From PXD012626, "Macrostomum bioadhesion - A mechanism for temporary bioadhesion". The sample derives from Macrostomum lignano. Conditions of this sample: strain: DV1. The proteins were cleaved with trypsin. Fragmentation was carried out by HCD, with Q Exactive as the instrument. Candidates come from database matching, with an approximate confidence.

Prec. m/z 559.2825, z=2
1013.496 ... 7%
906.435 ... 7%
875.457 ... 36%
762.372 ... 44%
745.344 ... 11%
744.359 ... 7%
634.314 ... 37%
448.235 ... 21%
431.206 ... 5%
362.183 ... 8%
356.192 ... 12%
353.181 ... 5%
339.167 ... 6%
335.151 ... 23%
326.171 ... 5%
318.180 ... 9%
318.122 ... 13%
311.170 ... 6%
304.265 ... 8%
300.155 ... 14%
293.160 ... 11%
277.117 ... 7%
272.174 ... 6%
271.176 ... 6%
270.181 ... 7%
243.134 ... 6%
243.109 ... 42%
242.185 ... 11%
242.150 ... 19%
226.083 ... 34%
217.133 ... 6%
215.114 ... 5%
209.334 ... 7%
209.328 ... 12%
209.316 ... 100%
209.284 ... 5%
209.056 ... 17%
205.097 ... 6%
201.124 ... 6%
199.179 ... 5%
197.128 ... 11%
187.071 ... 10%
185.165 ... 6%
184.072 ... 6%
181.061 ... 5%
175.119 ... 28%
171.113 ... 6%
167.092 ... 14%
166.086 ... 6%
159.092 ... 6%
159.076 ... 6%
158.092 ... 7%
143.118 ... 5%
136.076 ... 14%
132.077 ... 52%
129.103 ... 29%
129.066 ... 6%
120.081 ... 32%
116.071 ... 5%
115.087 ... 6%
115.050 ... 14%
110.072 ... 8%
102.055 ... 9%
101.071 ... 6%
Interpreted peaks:
immonium Q	101.071
y(1)-NH3	158.092
immonium W	159.092
y(1)	175.119
a(2)	215.114
b(2)-NH3	226.083
b(2)	243.109
y(2)-NH3	318.122
y(2)	335.151
b(3)-NH3	339.167
b(3)	356.192
y(3)-NH3	431.206
y(3)	448.235
y(4)	634.314
y(5)-NH3	745.344
y(5)	762.372
y(6)	875.457
First choice: NQLQWIC(+57.02)R
Probability correct: 99%
Calculated monoisotopic mass: 1116.5498 Da
Bonds covered: 6 of 7
Neutral mass: 1116.550 Da
Specificity: one end was not made by the enzyme